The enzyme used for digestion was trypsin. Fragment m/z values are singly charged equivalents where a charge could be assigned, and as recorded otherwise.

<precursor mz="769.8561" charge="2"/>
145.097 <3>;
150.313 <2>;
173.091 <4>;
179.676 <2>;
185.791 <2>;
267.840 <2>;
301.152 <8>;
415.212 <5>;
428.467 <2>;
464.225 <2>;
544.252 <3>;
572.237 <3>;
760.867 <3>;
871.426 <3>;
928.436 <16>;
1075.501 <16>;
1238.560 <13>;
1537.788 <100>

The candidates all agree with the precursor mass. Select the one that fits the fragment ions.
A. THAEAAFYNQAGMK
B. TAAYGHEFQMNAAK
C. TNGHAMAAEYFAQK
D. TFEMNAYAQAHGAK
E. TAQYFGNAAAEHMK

TAQYFGNAAAEHMK, option E. b and y ions matched to peaks: 0 for A, 2 for B, 1 for C, 0 for D and 8 for E.

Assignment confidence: secure
What each peak is:
145.10  a2+
173.09  b2+
301.15  b3+
415.21  y3+
544.25  y4+
871.43  y8+
928.44  y9+
1075.50  y10+
1238.56  y11+